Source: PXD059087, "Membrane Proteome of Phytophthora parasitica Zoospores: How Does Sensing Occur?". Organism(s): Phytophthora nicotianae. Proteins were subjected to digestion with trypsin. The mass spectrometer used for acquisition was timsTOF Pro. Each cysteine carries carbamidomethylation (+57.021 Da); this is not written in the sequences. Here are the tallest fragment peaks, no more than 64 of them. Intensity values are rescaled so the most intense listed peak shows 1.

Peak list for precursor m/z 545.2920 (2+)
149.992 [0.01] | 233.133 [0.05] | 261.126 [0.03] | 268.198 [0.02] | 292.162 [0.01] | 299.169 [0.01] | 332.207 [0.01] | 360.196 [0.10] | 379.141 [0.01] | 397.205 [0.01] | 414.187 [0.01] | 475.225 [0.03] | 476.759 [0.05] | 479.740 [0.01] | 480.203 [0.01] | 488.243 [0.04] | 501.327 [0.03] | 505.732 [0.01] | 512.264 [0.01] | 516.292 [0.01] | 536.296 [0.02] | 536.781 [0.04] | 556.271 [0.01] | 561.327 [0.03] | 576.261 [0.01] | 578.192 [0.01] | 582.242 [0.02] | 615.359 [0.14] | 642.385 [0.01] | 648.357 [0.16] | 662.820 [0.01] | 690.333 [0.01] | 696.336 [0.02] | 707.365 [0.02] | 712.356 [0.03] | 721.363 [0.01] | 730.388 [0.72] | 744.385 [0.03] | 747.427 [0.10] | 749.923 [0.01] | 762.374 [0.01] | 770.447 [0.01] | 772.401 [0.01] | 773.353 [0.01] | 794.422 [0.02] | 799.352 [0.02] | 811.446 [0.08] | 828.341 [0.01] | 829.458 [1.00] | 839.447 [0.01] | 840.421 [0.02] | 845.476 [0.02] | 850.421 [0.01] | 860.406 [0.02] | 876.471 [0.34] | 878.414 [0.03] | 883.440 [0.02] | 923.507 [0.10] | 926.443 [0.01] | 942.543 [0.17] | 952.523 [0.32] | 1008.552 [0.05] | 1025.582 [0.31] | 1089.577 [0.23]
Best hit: M[Oxidation]LVDNNLVR
Match probability: 99%
Mods: oxidation on M1; Elemental formula: C45H80N14O15S; Monoisotopic mass: 1088.5648 Da; Mass error: +4.2 ppm; Explained intensity: 54%; Backbone bonds with an ion: 4 of 8; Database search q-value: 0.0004
Fragment matches: y7+ 829.458, y6+ 730.388, precursor+ 1089.577, y8+ 942.543, y5+ 615.359, b3+ 360.196, y7-H2O+ 811.446, a2+ 233.133, precursor-NH3++ 536.781, b2+ 261.126, b4+ 475.225
Probably co-isolated: DVEVSVVSEK (2+, m/z 545.79): y5+ 561.327, y6+ 648.357, y7+ 747.427, y8+ 876.471